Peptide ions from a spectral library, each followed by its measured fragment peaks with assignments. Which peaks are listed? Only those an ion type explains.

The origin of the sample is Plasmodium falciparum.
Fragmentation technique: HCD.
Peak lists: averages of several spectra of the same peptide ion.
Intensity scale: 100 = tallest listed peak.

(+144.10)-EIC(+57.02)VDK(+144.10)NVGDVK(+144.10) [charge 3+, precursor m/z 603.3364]
145.109 / 24 whole tag
274.152 / 8 b1
291.215 / 55 y1
387.236 / 8 b2
390.284 / 100 y2
517.282 / 10 b6++
524.324 / 58 y7++
547.267 / 7 b3
562.332 / 30 y4
574.304 / 31 b7++
597.334 / 14 p-H2O+++
597.663 / 30 p-NH3+++
623.838 / 15 b8++
631.372 / 8 y9++
661.402 / 11 y5
709.863 / 25 b10++
711.386 / 13 y10++
761.363 / 22 b5
767.929 / 11 y11++
Confidence: 99%

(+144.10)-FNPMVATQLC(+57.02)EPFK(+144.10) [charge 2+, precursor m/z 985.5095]
145.109 / 29 whole tag
212.103 / 6 int(NP)
229.102 / 6 int(PM)
264.184 / 8 a1
291.216 / 67 y1
292.179 / 16 b1
328.169 / 5 int(PMV)
343.144 / 5 int(NPM)
406.222 / 30 b2
438.285 / 18 y2
503.275 / 19 b3
535.338 / 100 y3
606.321 / 12 a4
634.316 / 37 b4
646.370 / 14 y4-H2O
664.381 / 8 y4
705.390 / 7 a5
733.385 / 20 b5
804.422 / 10 b6
824.412 / 17 y5
887.459 / 5 b7-H2O
937.496 / 12 y6
1048.529 / 6 y7-NH3
1166.605 / 10 y8
1237.641 / 15 y9
1336.709 / 6 y10
1564.801 / 6 y12
Confidence: 99%